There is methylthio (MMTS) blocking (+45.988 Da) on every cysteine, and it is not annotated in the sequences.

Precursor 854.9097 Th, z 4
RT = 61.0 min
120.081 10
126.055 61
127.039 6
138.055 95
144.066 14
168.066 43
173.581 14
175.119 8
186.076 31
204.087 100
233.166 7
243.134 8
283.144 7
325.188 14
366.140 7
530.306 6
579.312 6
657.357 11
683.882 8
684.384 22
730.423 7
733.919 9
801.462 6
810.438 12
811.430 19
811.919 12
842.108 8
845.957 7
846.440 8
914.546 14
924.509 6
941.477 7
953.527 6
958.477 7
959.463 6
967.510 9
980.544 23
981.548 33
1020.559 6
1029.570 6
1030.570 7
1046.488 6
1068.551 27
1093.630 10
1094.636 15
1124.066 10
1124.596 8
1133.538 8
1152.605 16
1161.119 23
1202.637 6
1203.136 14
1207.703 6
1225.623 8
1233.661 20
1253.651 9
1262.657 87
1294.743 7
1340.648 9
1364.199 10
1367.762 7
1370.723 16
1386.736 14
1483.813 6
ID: LFQPN[+1095.3966]HTIHGFDLASINIQR
Probability correct: 0.90
Other contenders: none
Modified residues: an N-glycan of composition HexNAc3Hex3 on N5 | Calculated monoisotopic mass: 3415.6042 Da | Mass error: +1.6 ppm | From protein: Lactoperoxidase (Lpo, Q5SW46) | Protein positions: 536-555 | Protein's organism: Mus musculus | Order not shown by the fragments: L1-T7, G10-F11, S15-I16, N17-Q19
Peak identities:
ox HexNAc 204.087
ox HexNAc fragment 138.055
Y1^2 1262.657
ox HexNAc-2H2O 168.066
ox HexNAc-H2O 186.076
Y0^2 1161.119
y11 1233.661
y12 1370.723
ox HexNAc fragment 144.066
y8 914.546
Y2^2 1364.199
imm F 120.081
y1 175.119
Y1^3 842.108
y6 730.423
y9 iso1 1030.570
ox HexHexNAc 366.140
a2 233.166
y7 801.462
y4 530.306
y9 1029.570
y13 1483.813

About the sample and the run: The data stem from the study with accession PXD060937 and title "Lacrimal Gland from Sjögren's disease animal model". Organism: Mus musculus. enzyme=trypsin. Which instrument and fragmentation? Orbitrap Fusion ETD and HCD.